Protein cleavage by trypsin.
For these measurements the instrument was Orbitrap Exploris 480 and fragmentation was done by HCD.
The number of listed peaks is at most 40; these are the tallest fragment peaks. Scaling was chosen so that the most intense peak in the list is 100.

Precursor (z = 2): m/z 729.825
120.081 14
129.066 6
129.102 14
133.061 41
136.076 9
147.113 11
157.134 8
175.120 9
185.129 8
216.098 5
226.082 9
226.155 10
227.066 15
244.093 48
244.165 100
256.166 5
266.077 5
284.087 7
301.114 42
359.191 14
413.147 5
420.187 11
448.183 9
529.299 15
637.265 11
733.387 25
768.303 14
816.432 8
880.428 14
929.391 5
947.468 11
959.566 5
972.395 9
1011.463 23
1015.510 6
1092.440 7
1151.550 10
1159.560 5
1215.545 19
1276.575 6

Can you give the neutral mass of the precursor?
The neutral mass is 1457.635 Da, from (m/z − 1.00728) × 2.

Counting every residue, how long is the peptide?
It contains 13 residues.

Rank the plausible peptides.
DQGFMM[Oxidation]GFGIDPK 0.98

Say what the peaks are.
F immonium (120.081), y1-H2O (129.102), y1 (147.113), a2 (216.098), b2-H2O (226.082), y2-H2O (226.155), b2-NH3 (227.066), b2 (244.093), y2 (244.165), b3-NH3 (284.087), b3 (301.114), y3 (359.191), a4 (420.187), b4 (448.183), y5 (529.299), y7 (733.387), y8 (880.428), y9-CH4SO (947.468), y9 (1011.463), y11-CH4SO (1151.550), y11 (1215.545)

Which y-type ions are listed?
y1, y2, y3, y5, y7, y8, y9 and y11.

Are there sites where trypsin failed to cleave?
There are none.